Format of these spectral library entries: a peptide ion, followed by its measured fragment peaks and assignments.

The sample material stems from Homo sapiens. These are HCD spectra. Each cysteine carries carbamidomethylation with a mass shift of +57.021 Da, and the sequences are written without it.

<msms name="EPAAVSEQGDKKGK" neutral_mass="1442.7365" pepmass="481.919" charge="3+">
<MZ>101.071 102.054 115.086 129.102 130.050 133.060 143.081 143.118 147.077 147.113 156.077 171.112 181.097 185.090 187.108 189.086 199.107 204.133 209.092 213.089 217.085 230.112 242.147 252.134 280.129 323.169 332.233 351.167 372.209 403.846 421.840 430.725 436.233 438.904 445.241 449.696 449.761 459.578 459.909 460.256 472.238 472.749 479.748 488.756 529.291 538.289 573.809 600.322 609.327 617.314 632.374 676.357 701.311 714.375 743.401 760.433 763.392 780.252 814.096 889.467 976.503 1046.814 1200.595 1218.711</MZ>
<i>102 92 107 626 70 60 101 102 232 68 65 224 287 55 101 97 214 89 438 74 78 130 65 386 72 204 54 211 85 263 58 294 74 181 100 67 62 68 105 63 90 101 165 999 96 716 427 85 424 82 185 76 62 60 111 183 173 55 53 143 342 105 59 60</i>
<assignment>"Q immonium" "a1" "AA-CO internal" "y1-H2O" "" "" "AA internal" "AV-CO internal" "" "y1" "" "AV internal" "" "" "y2-NH3" "" "a2" "y2" "b2-H2O" "" "" "" "" "" "b3-H2O" "" "y3" "b4-H2O" "y7-NH3(2+)" "" "" "" "y8-H2O(2+)" "y13(3+)" "y8(2+)" "" "" "" "" "" "" "" "y9-H2O(2+)" "y9(2+)" "y10-H2O(2+)" "y10(2+)" "y11(2+)" "y12-H2O(2+)" "y12(2+)" "" "y6" "" "" "" "y7-NH3" "y7" "" "" "" "y8" "y9" "" "" ""</assignment>
</msms>
Match confidence: 0.99

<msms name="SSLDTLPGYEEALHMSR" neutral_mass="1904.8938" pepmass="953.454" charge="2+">
<MZ>136.075 150.084 175.071 197.128 201.122 217.082 237.205 261.718 262.149 264.642 284.009 284.314 312.155 313.024 330.163 385.173 393.189 403.185 468.209 486.220 496.990 500.238 504.229 509.992 530.255 581.293 599.302 617.312 645.301 667.940 702.344 714.372 716.954 724.966 823.373 843.408 941.093 972.458 1192.549 1289.593 1305.585 1402.689</MZ>
<i>13 13 21 19 24 32 17 16 19 15 69 15 40 27 22 23 39 60 85 124 32 33 119 246 83 41 172 41 225 22 30 40 28 32 27 35 24 28 74 999 69 37</i>
<assignment>"Y immonium" "" "b2" "" "SL internal" "DT internal" "" "" "y2" "" "" "" "LDT-H2O internal" "" "LDT internal" "b4-H2O" "y3" "b4" "" "b5-H2O" "" "" "b5" "" "y4" "" "b6-H2O" "b6" "y11(2+)" "" "" "b7" "" "" "" "y7" "" "y8" "b11" "y11" "" "y12"</assignment>
</msms>
Match confidence: 0.99

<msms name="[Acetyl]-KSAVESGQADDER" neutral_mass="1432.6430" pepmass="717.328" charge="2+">
<MZ>143.118 171.113 175.119 212.140 230.150 240.134 258.145 265.166 281.162 300.157 304.162 304.196 311.172 328.199 329.182 369.175 387.192 400.256 410.243 419.190 422.207 428.252 440.218 441.351 458.225 529.303 534.217 539.284 557.291 558.301 588.771 605.253 626.314 644.327 665.551 695.344 698.395 699.382 708.326 733.312 790.333 829.414 860.347 877.365 988.396 1006.407 1087.529 1105.477 1105.705 1130.503 1131.491 1158.510 1176.514 1177.753 1245.541 1263.541 1274.536</MZ>
<i>117 14 102 94 181 114 349 65 17 40 312 12 293 12 686 11 34 230 13 111 11 234 15 10 13 11 87 21 74 21 11 128 12 12 11 12 20 14 77 72 310 12 20 691 149 999 15 445 16 12 14 36 556 14 39 267 19</i>
<assignment>"a1" "b1" "y1" "" "a2" "b2-H2O" "b2" "" "" "AVE internal" "y2" "" "b3-H2O" "" "b3" "" "" "a4" "b4-H2O" "y3" "" "b4" "" "" "" "" "y4" "b5-H2O" "b5" "" "" "y5" "b6-H2O" "b6" "" "" "" "" "prec-H2O(2+)" "y6" "y7" "b8" "y8-NH3" "y8" "y9-H2O" "y9" "" "y10" "" "b11" "" "y11-H2O" "y11" "" "y12-H2O" "y12" ""</assignment>
</msms>
Match confidence: 0.85
Other contenders: K[Acetyl]SAVESGQADDER (0.10)